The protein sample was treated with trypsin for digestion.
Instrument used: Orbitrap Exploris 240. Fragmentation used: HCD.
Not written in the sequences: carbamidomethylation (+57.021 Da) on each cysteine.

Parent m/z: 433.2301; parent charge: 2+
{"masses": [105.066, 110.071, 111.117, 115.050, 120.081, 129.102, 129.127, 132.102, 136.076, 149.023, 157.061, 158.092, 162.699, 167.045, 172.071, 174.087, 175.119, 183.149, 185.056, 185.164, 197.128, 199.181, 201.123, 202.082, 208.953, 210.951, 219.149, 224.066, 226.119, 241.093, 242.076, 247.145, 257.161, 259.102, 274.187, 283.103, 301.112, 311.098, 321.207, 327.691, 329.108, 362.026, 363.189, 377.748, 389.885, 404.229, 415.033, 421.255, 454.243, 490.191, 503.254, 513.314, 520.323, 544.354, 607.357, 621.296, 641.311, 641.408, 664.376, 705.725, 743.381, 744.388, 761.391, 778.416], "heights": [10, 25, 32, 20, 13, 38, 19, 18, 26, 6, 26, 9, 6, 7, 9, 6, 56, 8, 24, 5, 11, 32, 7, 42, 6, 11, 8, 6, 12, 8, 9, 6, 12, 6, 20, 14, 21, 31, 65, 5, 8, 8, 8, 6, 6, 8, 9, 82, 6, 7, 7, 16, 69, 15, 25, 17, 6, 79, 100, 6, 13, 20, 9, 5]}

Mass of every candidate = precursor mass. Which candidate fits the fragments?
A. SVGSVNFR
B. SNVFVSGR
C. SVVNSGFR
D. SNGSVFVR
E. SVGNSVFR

D
Count of matched b and y ions: 2 for A, 4 for B, 2 for C, 9 for D and 3 for E.

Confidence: 0.99
Ion assignments: 120.081: imm. F, 158.092: y1-NH3, 172.071: internal NG, 174.087: a2, 175.119: y1, 185.056: b2-NH3, 202.082: b2, 219.149: internal VF-CO, 241.093: b3-H2O, 242.076: b3-NH3, 247.145: internal VF, 257.161: y2-NH3, 259.102: b3, 274.187: y2, 329.108: b4-NH3, 404.229: y3-NH3, 421.255: y3, 520.323: y4, 607.357: y5, 664.376: y6, 761.391: y7-NH3, 778.416: y7